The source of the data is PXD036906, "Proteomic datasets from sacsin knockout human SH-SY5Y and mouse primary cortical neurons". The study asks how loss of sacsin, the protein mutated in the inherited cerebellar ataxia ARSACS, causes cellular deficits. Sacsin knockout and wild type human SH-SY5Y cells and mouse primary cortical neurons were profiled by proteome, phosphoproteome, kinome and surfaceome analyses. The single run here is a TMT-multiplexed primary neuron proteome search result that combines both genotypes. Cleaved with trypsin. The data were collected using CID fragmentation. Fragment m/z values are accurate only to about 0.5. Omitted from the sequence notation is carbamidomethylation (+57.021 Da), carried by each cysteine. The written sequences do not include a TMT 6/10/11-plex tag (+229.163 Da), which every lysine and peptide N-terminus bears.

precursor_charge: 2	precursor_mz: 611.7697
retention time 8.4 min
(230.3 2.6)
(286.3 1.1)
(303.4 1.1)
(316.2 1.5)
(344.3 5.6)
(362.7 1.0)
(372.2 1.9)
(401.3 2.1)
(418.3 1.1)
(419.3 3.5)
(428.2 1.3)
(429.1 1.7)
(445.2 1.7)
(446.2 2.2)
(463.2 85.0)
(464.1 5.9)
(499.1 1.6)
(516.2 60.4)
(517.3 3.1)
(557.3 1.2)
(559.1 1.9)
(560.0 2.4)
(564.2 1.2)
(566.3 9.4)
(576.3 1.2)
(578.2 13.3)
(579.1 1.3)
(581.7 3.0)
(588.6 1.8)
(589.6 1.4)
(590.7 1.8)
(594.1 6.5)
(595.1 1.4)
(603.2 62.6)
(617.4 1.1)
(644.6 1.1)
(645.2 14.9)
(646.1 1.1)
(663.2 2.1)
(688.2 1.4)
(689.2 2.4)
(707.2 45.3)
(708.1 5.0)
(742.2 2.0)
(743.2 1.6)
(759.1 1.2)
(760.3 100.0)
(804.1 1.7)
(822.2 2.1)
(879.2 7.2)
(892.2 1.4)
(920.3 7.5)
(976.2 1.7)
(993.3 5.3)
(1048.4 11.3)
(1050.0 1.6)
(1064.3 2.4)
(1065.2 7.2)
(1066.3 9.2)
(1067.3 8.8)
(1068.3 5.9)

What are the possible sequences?
#1 NGDEDCQR | confident

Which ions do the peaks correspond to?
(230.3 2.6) unknown
(286.3 1.1) unknown
(303.4 1.1) unknown
(316.2 1.5) unknown
(344.3 5.6) b1
(362.7 1.0) unknown
(372.2 1.9) unknown
(401.3 2.1) b2
(418.3 1.1) unknown
(419.3 3.5) unknown
(428.2 1.3) unknown
(429.1 1.7) unknown
(445.2 1.7) unknown
(446.2 2.2) y3-NH3
(463.2 85.0) y3
(464.1 5.9) y3 M+1
(499.1 1.6) unknown
(516.2 60.4) b3
(517.3 3.1) b3 M+1
(557.3 1.2) unknown
(559.1 1.9) unknown
(560.0 2.4) unknown
(564.2 1.2) unknown
(566.3 9.4) unknown
(576.3 1.2) unknown
(578.2 13.3) y4
(579.1 1.3) y4 M+1
(581.7 3.0) unknown
(588.6 1.8) unknown
(589.6 1.4) unknown
(590.7 1.8) unknown
(594.1 6.5) unknown
(595.1 1.4) unknown
(603.2 62.6) parent-H2O++
(617.4 1.1) unknown
(644.6 1.1) unknown
(645.2 14.9) b4
(646.1 1.1) b4 M+1
(663.2 2.1) unknown
(688.2 1.4) unknown
(689.2 2.4) y5-H2O
(707.2 45.3) y5
(708.1 5.0) y5 M+1
(742.2 2.0) b5-H2O
(743.2 1.6) unknown
(759.1 1.2) unknown
(760.3 100.0) b5
(804.1 1.7) unknown
(822.2 2.1) y6
(879.2 7.2) y7
(892.2 1.4) unknown
(920.3 7.5) b6
(976.2 1.7) unknown
(993.3 5.3) unknown
(1048.4 11.3) b7
(1050.0 1.6) unknown
(1064.3 2.4) unknown
(1065.2 7.2) unknown
(1066.3 9.2) unknown
(1067.3 8.8) unknown
(1068.3 5.9) unknown

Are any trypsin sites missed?
No.

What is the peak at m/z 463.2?
The ion y3 accounts for m/z 463.2: the last 3 residues (CQR), charge 1+.